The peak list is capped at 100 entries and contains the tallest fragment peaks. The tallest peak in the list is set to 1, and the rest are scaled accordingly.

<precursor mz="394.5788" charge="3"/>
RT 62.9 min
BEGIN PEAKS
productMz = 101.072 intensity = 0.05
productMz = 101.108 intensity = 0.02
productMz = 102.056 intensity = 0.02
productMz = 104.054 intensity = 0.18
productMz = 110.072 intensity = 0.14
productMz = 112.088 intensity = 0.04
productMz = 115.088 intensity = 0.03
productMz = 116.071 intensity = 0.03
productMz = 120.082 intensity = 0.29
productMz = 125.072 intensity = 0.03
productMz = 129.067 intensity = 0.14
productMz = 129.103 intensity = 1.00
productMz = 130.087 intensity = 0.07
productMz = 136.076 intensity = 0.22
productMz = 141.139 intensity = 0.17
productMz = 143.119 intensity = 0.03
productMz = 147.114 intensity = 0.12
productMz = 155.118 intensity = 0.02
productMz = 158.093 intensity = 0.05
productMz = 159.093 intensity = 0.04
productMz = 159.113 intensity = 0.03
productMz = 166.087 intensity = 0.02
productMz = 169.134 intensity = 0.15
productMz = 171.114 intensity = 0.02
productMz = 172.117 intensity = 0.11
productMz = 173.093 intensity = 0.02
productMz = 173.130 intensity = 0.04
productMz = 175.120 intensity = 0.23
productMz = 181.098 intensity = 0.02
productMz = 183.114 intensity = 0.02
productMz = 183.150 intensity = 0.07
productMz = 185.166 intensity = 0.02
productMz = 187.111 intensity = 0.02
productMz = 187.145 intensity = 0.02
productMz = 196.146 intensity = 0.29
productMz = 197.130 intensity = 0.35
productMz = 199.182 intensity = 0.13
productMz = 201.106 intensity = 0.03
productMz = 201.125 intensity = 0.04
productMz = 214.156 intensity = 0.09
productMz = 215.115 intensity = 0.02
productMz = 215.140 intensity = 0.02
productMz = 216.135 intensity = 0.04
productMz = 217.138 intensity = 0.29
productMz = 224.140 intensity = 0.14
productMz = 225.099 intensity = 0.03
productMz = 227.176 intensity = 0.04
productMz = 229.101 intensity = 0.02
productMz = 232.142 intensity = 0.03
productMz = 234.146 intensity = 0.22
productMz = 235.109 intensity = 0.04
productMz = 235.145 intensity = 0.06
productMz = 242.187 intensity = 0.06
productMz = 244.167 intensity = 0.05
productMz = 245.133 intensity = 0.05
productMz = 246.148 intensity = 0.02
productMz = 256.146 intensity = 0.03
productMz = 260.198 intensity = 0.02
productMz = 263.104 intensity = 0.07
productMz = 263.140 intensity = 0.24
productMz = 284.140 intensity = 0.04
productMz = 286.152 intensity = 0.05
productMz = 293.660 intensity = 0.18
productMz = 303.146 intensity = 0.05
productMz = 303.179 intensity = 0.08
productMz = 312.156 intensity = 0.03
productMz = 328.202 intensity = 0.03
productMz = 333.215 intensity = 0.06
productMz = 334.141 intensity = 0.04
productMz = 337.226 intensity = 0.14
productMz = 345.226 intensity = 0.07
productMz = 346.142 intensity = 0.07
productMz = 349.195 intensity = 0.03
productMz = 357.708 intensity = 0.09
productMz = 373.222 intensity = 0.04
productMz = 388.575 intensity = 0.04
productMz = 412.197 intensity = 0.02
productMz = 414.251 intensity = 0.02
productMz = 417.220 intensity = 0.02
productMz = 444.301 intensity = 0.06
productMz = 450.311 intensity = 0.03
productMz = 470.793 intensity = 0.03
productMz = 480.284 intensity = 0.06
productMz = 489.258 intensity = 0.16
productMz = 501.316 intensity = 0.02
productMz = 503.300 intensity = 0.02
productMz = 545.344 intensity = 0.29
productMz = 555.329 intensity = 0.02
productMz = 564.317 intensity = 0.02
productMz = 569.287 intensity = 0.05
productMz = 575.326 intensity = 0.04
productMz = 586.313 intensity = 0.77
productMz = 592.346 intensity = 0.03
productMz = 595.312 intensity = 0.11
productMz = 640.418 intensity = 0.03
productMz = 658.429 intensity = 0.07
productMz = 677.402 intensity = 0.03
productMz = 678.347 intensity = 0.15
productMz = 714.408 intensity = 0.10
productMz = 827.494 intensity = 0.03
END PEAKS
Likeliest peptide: QILLKPWQR
ID confidence: 0.99
PTMs: none; Formula: C56H92N16O12; Monoisotopic mass: 1180.7081 Da; Matched intensity: 28%; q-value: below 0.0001; Organism: Candida albicans; Precursor neutral mass: 1180.715 Da; Stretches of unproven order: Q1-I2
Assigned peaks: 586.313 [y4], 175.120 [y1], 293.660 [y4²⁺], 489.258 [y3], 337.226 [b3-H2O], 224.140 [b2-H2O], 714.408 [y5], 357.708 [y5²⁺], 214.156 [a2], 303.179 [y2], 286.152 [y2-NH3], 569.287 [y4-NH3], 245.133 [y3²⁺], 101.072 [a1], 158.093 [y1-NH3], 159.093 [immonium W], 112.088 [immonium R-NH3], 388.575 [p-H2O³⁺], 827.494 [y6], 349.195 [y5-NH3²⁺], 450.311 [b4-H2O], 470.793 [y7²⁺], 412.197 [PWQ internal], 414.251 [y6²⁺], 101.108 [immonium K]

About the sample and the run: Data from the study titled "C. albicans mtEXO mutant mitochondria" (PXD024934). Sample source (organism): Candida albicans. Conditions of this sample: material: isolated mitochondria; extract: FASP trypsin digest. Cleaved with trypsin. Spectra were recorded on LTQ Orbitrap Elite using HCD fragmentation.